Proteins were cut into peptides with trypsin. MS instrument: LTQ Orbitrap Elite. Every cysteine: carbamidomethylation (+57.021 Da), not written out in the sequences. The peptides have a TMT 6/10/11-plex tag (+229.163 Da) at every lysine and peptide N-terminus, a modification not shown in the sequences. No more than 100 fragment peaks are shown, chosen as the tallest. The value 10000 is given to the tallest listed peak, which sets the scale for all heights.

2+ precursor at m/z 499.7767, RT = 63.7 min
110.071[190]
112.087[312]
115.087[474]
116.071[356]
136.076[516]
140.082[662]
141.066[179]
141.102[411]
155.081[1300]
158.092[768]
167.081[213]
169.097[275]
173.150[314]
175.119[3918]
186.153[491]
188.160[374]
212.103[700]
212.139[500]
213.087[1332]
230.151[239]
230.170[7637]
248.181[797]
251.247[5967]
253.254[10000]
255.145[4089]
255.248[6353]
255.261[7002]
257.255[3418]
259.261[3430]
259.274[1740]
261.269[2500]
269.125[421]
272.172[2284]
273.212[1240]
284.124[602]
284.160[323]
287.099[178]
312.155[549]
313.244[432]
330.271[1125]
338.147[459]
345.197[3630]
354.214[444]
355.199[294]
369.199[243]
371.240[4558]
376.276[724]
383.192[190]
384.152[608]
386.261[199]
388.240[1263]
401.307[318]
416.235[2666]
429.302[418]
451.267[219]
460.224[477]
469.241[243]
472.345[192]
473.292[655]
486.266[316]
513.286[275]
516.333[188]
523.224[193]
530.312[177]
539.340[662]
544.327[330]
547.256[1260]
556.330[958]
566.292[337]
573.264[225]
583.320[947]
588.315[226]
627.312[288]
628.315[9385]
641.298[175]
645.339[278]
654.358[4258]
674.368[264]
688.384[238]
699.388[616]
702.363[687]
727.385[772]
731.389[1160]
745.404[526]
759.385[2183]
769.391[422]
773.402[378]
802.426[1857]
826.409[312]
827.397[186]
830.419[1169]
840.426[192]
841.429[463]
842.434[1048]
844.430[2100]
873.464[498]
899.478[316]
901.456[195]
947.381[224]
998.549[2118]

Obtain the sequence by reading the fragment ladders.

Precursor (2+) at m/z 499.7767: neutral mass 997.539 Da.

y series from the C-terminal end, starting value H2O + H+ (19.018):
y1 175.119: +156.101 = R
y2 272.172: +97.053 = P
y3 371.240: +99.068 = V
y4 486.266: +115.026 = D
y5 583.320: +97.054 = P
y6 654.358: +71.038 = A
Remaining mass between the last y ion and MH+: 344.19 = D with the terminal +229.16

From a start of one proton (1.007), the b ions read from the N-terminal end:
b1 345.197: +344.190 = D with the terminal +229.16
b2 416.235: +71.038 = A
b3 513.286: +97.051 = P
b4 628.315: +115.029 = D
b5 727.385: +99.070 = V
From the last b ion to the whole peptide (MH+, less water): 253.15 = possibly P + R

For the matched peptide, DAPDVPR, the calculated mass is 997.540 Da.

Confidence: 99%
Annotated peaks:
112.087  immonium R-NH3
158.092  y1-NH3
175.119  y1
230.170  whole tag
255.145  y2-NH3
272.172  y2
284.124  int APD
312.155  int PDV
345.197  b1
354.214  y3-NH3
371.240  y3
383.192  int APDV
388.240  a2
416.235  b2
469.241  y4-NH3
486.266  y4
513.286  b3
566.292  y5-NH3
583.320  y5
628.315  b4
654.358  y6
699.388  a5
727.385  b5
998.549  precursor